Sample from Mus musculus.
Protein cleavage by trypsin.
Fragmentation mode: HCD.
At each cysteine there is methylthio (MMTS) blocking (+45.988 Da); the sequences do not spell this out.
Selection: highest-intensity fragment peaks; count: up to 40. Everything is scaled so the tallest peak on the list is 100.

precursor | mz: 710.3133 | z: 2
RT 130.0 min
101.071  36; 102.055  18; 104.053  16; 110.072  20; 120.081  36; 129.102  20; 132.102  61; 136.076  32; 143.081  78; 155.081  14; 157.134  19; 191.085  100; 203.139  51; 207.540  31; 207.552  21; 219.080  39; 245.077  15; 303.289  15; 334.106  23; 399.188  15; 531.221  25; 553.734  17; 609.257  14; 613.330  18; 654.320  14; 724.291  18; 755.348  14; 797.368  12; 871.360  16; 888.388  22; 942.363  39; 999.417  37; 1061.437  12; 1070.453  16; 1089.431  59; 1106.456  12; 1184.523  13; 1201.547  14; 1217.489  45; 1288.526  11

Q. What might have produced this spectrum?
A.
  SMDELNHDFQAL, firm

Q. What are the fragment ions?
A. y1 +L 132.102; y2 +A 203.139; y10 1201.547; b2 +SM 219.080; b3 +D 334.106; b8 942.363; b9 +F 1089.431; b10 +Q 1217.489; b11 +A 1288.526; y10-NH3 1184.523; a2 191.085; a9 1061.437; int(DE) 245.077; imm. Q 101.071; imm. E 102.055; imm. M 104.053; imm. H 110.072; imm. F 120.081

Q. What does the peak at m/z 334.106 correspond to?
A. The peak at m/z 334.106 is b3: the first 3 residues (SMD), charge 1+.

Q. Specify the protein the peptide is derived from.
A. Pumilio homolog 1 (Pum1, Q80U78), residues 124 to 135.

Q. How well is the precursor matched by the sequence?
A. The calculated m/z equals 710.3141; accordingly, the error equals -1.1 ppm.